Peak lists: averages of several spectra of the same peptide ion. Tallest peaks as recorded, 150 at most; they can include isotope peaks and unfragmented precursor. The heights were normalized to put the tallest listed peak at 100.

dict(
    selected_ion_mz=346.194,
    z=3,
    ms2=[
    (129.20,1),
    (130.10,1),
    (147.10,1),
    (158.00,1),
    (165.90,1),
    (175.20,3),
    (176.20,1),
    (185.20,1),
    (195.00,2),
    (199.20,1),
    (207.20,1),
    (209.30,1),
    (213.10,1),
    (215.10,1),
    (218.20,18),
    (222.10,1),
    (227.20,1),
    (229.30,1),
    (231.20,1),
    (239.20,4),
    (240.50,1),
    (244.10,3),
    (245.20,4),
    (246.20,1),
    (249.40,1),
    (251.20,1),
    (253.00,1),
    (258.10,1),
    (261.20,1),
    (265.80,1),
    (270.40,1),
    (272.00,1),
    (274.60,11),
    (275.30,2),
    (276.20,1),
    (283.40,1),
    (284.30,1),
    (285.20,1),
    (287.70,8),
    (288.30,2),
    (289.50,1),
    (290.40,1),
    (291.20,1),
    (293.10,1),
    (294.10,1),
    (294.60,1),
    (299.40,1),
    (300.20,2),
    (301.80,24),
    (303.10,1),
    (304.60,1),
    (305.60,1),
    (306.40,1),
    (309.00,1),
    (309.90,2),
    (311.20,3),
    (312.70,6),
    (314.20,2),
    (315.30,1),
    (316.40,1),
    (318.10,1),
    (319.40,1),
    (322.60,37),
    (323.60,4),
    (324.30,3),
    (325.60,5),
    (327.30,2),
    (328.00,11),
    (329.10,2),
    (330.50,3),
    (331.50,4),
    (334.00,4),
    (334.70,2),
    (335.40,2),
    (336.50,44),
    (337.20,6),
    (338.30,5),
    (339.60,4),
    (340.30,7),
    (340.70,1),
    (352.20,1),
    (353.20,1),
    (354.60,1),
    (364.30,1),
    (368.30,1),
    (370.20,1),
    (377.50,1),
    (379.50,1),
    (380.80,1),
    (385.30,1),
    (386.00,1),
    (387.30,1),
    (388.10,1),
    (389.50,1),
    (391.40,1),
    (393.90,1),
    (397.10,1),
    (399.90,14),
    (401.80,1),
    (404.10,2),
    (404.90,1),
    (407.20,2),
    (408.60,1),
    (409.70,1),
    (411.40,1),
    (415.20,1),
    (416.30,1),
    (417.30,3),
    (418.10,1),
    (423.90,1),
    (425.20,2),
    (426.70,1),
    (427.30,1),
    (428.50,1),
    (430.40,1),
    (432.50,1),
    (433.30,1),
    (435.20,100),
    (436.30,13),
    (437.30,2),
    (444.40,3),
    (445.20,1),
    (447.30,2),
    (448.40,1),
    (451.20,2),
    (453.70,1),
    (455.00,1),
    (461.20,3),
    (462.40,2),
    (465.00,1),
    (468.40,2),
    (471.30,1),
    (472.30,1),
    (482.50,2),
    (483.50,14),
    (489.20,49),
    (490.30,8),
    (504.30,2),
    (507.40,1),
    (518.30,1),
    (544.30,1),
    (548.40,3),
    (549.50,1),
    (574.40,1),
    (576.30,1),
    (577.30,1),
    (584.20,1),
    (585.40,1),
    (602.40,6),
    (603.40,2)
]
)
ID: THLHIPYR - 99%
Calculated mass: 1035.5614 Da
Bonds covered: 5 of 7
Organism: Schizosaccharomyces pombe
Order taken from the database: L3-H4, P6-Y7
Fragment assignments:
m/z 175.20: y1
m/z 218.20: y3^2
m/z 239.20: b2
m/z 245.20: b4^2
m/z 274.60: y4^2
m/z 301.80: b5^2
m/z 324.30: a3
m/z 399.90: y6^2
m/z 417.30: y3-18
m/z 435.20: y3
m/z 436.30: y3 isotope
m/z 468.40: y7^2
m/z 489.20: b4
m/z 490.30: b4 isotope
m/z 548.40: y4
m/z 549.50: y4 isotope
m/z 602.40: b5
m/z 603.40: b5 isotope

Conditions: The sample analysed here came from Schizosaccharomyces pombe. Fragment ions were generated by CID. The fragment scans are low resolution (about ±0.5 m/z).